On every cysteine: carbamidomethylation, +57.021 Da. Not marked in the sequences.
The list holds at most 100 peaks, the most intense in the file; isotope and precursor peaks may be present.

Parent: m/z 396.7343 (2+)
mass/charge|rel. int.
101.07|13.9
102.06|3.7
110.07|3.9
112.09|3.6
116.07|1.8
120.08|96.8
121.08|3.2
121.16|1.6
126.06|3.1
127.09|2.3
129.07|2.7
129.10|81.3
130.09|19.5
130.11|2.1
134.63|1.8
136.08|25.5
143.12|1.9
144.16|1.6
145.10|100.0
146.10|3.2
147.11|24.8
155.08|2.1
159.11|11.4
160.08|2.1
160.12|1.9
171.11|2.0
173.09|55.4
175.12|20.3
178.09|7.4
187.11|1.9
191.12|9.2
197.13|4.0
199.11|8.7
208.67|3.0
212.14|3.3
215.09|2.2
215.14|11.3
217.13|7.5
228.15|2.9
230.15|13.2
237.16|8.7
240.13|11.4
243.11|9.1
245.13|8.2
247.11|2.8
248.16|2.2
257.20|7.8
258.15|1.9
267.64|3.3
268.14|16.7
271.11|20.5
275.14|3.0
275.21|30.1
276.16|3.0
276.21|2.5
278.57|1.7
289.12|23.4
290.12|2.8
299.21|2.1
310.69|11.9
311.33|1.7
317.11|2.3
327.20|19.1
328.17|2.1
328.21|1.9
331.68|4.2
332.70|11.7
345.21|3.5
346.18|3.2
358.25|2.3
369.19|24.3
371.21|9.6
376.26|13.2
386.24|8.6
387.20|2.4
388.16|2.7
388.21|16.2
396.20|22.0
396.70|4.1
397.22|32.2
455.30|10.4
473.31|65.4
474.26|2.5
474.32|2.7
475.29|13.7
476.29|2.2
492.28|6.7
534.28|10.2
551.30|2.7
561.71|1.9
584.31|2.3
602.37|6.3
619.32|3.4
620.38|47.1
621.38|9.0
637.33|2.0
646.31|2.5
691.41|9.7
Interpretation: TAFPTKK [99%]
Elemental formula: C37H61N9O10
Calculated mass: 791.4541 Da
Error: -0.1 ppm
Intensity explained: 61%
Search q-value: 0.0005
From protein: Deoxyribonuclease TATDN1 (TATDN1, Q6P1N9)
Protein positions: 240-246
Organism: Homo sapiens
Observed mass: 791.454 Da
Order taken from the database: none
Peak assignments:
147.11: y1 +K
275.21: y2 +K
376.26: y3 +T
473.31: y4 +P
237.16: y4 2+
620.38: y5 +F
310.69: y5 2+
691.41: y6 +A
173.09: b2 +TA
129.10: y1-H2O
130.09: y1-NH3
257.20: y2-H2O
358.25: y3-H2O
455.30: y4-H2O
228.15: y4-H2O 2+
602.37: y5-H2O
155.08: b2-H2O
145.10: a2
171.11: internal PT-CO
199.11: internal PT
212.14: internal TK-H2O
217.13: internal FP-CO
230.15: internal TK
245.13: internal FP
327.20: internal PTK
328.17: internal FPT-H2O
346.18: internal FPT
120.08: imm. F
121.08: imm. F iso1
130.11: y1-H2O iso1
146.10: a2 iso1
276.21: y2 iso1
328.21: internal PTK iso1
621.38: y5 iso1

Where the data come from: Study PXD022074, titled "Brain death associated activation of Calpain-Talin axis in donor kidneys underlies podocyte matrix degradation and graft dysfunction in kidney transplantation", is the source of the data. The sample is from Homo sapiens. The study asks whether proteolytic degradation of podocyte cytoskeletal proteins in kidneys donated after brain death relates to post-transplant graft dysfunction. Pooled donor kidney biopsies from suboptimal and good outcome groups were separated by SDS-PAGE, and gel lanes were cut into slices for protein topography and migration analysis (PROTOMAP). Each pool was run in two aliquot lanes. Recorded for this sample: run type: fraction series; material: kidney cortex biopsy, pooled; fraction: gel slice 17. Peptides were generated by digestion with trypsin. Acquisition instrument: Q Exactive HF.